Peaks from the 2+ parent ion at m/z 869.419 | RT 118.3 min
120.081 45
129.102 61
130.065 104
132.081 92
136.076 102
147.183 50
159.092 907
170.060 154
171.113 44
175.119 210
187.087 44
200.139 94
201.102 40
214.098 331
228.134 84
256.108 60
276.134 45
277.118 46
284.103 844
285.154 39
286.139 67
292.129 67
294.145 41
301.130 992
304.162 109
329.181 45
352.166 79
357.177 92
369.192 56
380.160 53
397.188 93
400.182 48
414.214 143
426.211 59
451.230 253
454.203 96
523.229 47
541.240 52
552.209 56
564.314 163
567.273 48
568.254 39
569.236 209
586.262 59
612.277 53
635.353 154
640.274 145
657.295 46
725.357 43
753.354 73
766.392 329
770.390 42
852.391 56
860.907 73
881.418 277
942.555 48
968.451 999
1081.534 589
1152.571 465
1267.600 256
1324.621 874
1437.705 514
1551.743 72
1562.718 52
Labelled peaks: imm F 120.081, imm W 159.092, LG internal 171.113, y1 175.119, NL-CO internal 200.139, NL internal 228.134, FE internal 277.118, b2-NH3 284.103, NLG internal 285.154, LGD internal 286.139, b2 301.130, y2 304.162, LGDA internal 357.177, b3-NH3 397.188, NLGD internal 400.182, b3 414.214, y3 451.230, y4 564.314, b5-H2O 568.254, b5-NH3 569.236, b5 586.262, y5 635.353, b6-NH3 640.274, b6 657.295, b7-NH3 753.354, y6 766.392, b7 770.390, precursor-NH3^2 860.907, y7 881.418, y8 968.451, y9 1081.534, y10 1152.571, y11 1267.600, y12 1324.621, y13 1437.705, y14 1551.743
Candidate: WNLGDALSDMALFER
Confidence: 99%
Mods: none
Molecular formula: C77H116N20O24S
Backbone bonds with an ion: 14 of 14
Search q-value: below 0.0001
Observed mass: 1736.823 Da
Order not shown by the fragments: none

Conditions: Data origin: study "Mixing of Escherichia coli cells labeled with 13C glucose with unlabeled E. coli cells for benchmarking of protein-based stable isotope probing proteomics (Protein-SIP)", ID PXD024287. The sample analysed here came from Escherichia coli. Sample details: strain: K-12; material: cell pellet; medium: M9 minimal medium with glucose. Digestion enzyme: trypsin. The fragmentation method was HCD, and the measurements were made on Q Exactive Plus.